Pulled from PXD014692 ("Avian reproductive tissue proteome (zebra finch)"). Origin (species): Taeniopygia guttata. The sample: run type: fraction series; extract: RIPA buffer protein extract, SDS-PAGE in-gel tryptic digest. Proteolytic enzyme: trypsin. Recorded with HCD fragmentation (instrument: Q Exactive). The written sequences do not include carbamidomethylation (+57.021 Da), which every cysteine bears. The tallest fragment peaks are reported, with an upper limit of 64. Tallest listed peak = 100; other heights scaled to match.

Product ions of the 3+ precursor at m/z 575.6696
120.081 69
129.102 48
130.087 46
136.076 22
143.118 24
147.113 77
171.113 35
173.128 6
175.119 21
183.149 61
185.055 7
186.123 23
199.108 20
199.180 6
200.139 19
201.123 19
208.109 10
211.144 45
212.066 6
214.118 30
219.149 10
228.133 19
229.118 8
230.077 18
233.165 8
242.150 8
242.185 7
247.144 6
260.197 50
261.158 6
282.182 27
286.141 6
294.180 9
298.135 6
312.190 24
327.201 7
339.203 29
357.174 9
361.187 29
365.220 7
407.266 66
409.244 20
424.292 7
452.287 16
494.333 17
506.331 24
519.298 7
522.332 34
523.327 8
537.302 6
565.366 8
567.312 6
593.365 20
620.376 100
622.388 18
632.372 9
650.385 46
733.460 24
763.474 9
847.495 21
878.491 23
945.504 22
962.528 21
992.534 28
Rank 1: LPTPIAGLDNINVFLK, probability 95%
Elemental formula: C81H133N19O22 | Source protein: LIM domain 7 (LMO7, H0ZQM6) | Location: 63-78 | Organism: Taeniopygia guttata | Residues whose order the peaks leave open: L1-P2
Labelled peaks: 120.081 F immonium; 129.102 y1-H2O; 130.087 y1-NH3; 143.118 int. GL-CO; 147.113 y1; 171.113 int. GL; 183.149 a2; 186.123 int. NV-CO; 199.108 int. PT; 200.139 int. NI-CO; 201.123 int. LD-CO; 211.144 b2; 214.118 int. NV; 219.149 int. VF-CO; 228.133 int. NI; 229.118 int. LD; 230.077 int. DN; 233.165 int. FL-CO; 242.150 int. IAG; 242.185 y2-H2O; 247.144 int. VF; 260.197 y2; 261.158 int. FL; 282.182 int. PIA; 286.141 int. GLD; 294.180 b3-H2O; 312.190 b3; 327.201 int. INV; 339.203 int. PIAG; 357.174 int. AGLD; 361.187 int. NVF; 407.266 y3; 409.244 b4; 452.287 int. PIAGL; 494.333 a5; 506.331 y4; 522.332 b5; 537.302 int. PTPIAG; 565.366 a6; 567.312 int. PIAGLD; 593.365 b6; 620.376 y5; 622.388 a7; 632.372 b7-H2O; 650.385 b7; 733.460 y6; 763.474 b8; 847.495 y7; 878.491 b9; 945.504 y8-NH3; 962.528 y8; 992.534 b10